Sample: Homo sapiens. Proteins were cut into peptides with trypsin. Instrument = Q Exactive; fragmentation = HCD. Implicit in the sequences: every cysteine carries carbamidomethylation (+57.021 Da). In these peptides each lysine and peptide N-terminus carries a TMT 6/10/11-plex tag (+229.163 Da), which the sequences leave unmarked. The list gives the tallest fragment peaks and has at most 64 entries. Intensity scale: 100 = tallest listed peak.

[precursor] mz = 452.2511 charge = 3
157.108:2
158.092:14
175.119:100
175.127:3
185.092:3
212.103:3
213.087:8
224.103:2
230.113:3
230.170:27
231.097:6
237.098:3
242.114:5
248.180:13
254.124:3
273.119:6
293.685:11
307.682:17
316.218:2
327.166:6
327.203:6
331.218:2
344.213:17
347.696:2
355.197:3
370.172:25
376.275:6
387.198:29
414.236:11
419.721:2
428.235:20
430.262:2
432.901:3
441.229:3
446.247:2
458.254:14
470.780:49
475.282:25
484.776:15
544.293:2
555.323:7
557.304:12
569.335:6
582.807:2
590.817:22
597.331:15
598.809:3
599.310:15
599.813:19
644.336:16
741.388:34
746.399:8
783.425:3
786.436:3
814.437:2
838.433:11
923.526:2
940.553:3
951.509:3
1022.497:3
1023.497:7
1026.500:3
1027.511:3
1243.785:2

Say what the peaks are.
y1-18 at 157.108, y1-17 at 158.092, y1 at 175.119, PS internal at 185.092, PD internal at 213.087, PSG-18 internal at 224.103, tag ion at 230.170, PSG internal at 242.114, y2-17 at 273.119, b3(2+) at 307.682, a1 at 316.218, b1 at 344.213, b4-17(2+) at 347.696, PSGI internal at 355.197, y3-17 at 370.172, y3 at 387.198, b6-17(2+) at 419.721, b6(2+) at 428.235, a2 at 430.262, b2-17 at 441.229, precursor-18(3+) at 446.247, b2 at 458.254, b7(2+) at 484.776, y5 at 557.304, b9(2+) at 590.817, b3-17 at 597.331, y6 at 644.336, y7 at 741.388, b6-17 at 838.433

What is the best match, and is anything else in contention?
NNRPSGIPDR
Chance of being right: 0.99
Alternatives: none close

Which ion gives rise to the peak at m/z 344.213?
You are looking at b1 at m/z 344.213, which corresponds to the first residue (N), charge 1+.

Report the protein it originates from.
Immunoglobulin lambda variable 3-19 (IGLV3-19, P01714), residues 70 to 79.

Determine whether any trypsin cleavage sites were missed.
No site was missed.

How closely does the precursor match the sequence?
theoretical_mz=452.2511; error=-0.1 ppm.